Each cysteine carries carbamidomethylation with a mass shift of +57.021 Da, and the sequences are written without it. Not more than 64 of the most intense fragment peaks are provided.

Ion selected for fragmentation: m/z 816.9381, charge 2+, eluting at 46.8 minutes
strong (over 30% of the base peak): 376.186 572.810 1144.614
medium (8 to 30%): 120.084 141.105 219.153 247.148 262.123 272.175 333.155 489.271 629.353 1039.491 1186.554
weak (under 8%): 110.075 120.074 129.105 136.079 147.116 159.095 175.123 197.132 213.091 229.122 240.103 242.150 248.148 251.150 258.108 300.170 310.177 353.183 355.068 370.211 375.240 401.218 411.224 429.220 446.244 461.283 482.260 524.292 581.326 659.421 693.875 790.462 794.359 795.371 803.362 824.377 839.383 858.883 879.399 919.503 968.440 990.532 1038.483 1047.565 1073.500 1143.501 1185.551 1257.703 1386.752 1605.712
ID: FVELPGAEMGKVTVR, 90%
Matched intensity: 59%
Protein's organism: Homo sapiens
Peak assignments: 1144.614: y11, 376.186: b3, 572.810: y11++, 247.148: b2, 219.153: a2, 629.353: y12++, 489.271: b4, 693.875: y13++, 1047.565: y10, 790.462: y7, 1386.752: y13, 258.108: internal GAE, 1257.703: y12, 919.503: y8, 659.421: y6, 990.532: y9, 524.292: y10++, 375.240: y3

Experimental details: Origin (species): Homo sapiens. The protease here was trypsin. Fragmented by HCD.